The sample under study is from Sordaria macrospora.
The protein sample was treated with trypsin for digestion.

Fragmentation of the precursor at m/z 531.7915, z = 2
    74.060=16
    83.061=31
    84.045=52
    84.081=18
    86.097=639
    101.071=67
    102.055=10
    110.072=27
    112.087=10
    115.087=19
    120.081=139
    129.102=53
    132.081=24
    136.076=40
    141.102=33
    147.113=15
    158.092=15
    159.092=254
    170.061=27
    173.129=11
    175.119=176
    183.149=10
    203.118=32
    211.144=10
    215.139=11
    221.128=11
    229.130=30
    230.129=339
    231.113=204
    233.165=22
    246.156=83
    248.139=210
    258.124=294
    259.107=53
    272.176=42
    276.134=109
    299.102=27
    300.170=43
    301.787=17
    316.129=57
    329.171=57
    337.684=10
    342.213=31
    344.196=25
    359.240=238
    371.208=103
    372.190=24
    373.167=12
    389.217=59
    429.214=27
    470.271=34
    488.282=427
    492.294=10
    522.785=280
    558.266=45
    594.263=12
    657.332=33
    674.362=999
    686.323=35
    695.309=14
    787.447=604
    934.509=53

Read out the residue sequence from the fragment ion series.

A neutral mass of 1061.568 Da follows from the precursor at m/z 531.7915 with charge 2+.

Start at 19.018 (water plus a proton) and follow the y series from the C-terminus:
y1 175.119: +156.101 = R
y2 246.156: +71.037 = A
y3 359.240: +113.084 = L/I
y4 488.282: +129.042 = E
y5 674.362: +186.080 = W
y6 787.447: +113.085 = L/I
y7 934.509: +147.062 = F
From the last y ion up to MH+: 128.07 = Q

b series, read from the N-terminus, starting from a proton (1.007):
b2 276.134: +275.127 = possibly F + Q, or K + M(+15.99)
b3 389.217: +113.083 = L/I

The assignment is QFIWELAR, and calculation gives its mass as 1061.566 Da. These steps cannot tell L from I.

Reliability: high
Explained peaks:
  175.12 y1
  246.16 y2
  359.24 y3
  488.28 y4
  674.36 y5
  337.68 y5 2+
  787.45 y6
  934.51 y7
  276.13 b2
  389.22 b3
  158.09 y1-NH3
  229.13 y2-NH3
  342.21 y3-NH3
  470.27 y4-H2O
  657.33 y5-NH3
  329.17 y5-NH3 2+
  258.12 b2-H2O
  259.11 b2-NH3
  371.21 b3-H2O
  372.19 b3-NH3
  558.27 b4-NH3
  686.32 b5-H2O
  101.07 a1
  248.14 a2
  522.79 parent-H2O 2+
  272.18 int. IW-CO
  300.17 int. IW
  316.13 int. WE
  429.21 int. IWE
  84.05 imm E-H2O
  86.10 imm L/I
  102.06 imm E
  112.09 imm R-NH3
  120.08 imm F
  159.09 imm W